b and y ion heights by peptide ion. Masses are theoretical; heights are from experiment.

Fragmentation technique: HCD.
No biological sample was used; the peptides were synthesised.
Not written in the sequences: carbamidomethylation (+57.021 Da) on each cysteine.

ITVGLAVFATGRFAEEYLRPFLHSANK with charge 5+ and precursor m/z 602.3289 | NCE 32
147.113   17% [y1]
215.139   45% [b2]
261.156   20% [y2]
332.193   5% [y3]
371.229   7% [b4]
419.225   14% [y4]
556.284   7% [y5]
673.372   11% [y11++]
679.022   6% [y17+++]
712.704   20% [y18+++]
736.383   47% [y19+++]
737.894   8% [y12++]
785.406   100% [y20+++]
818.429   44% [y21+++]
842.108   65% [y22+++]
879.803   7% [y23+++]
898.810   60% [y24+++]

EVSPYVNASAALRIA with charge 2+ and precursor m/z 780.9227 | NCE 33
229.118   30% [b2]
359.240   14% [y3]
543.361   15% [y5]
614.398   17% [y6]
623.351   48% [y12++]
666.867   16% [y13++]
701.430   44% [y7]
772.468   52% [y8]
886.510   100% [y9]
985.579   56% [y10]
1148.642   27% [y11]
1245.695   63% [y12]
1332.727   26% [y13]

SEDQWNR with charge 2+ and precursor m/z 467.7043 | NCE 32
175.119   19% [y1]
217.082   42% [b2]
289.162   21% [y2]
302.154   1% [y4++]
332.109   9% [b3]
460.167   1% [b4]
475.241   44% [y3]
603.300   45% [y4]
646.247   1% [b5]
718.327   100% [y5]
847.369   5% [y6]

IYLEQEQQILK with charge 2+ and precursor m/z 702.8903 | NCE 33
147.113   39% [y1]
260.197   39% [y2]
277.155   100% [b2]
373.281   15% [y3]
390.239   12% [b3]
501.340   10% [y4]
519.281   4% [b4]
564.817   3% [y9++]
629.398   11% [y5]
646.348   4% [y10++]
647.340   3% [b5]
758.441   21% [y6]
886.499   32% [y7]
904.441   4% [b7]
1015.542   49% [y8]
1032.500   6% [b8]
1128.626   55% [y9]
1145.584   4% [b9]
1291.689   12% [y10]

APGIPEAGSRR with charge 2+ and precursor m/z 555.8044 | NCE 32
169.097   11% [b2]
175.119   28% [y1]
226.119   52% [b3]
273.659   4% [y5++]
339.203   35% [b4]
386.707   73% [y7++]
443.249   9% [y8++]
471.759   21% [y9++]
475.274   3% [y4]
520.286   45% [y10++]
546.311   23% [y5]
565.298   4% [b6]
675.353   2% [y6]
693.357   1% [b8]
772.406   100% [y7]
885.490   1% [y8]
936.490   10% [b10]
942.512   8% [y9]
1039.564   1% [y10]

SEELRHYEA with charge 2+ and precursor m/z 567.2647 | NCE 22
217.082   7% [b2]
219.098   5% [y2]
346.124   6% [b3]
376.688   2% [b6++]
382.161   8% [y3]
394.706   1% [y6++]
458.220   24% [b7++]
459.227   13% [y7++]
519.220   5% [y4]
522.741   100% [b8++]
523.749   2% [y8++]
615.310   5% [b5]
675.321   5% [y5]
752.369   20% [b6]
788.405   6% [y6]
915.432   10% [b7]
917.448   10% [y7]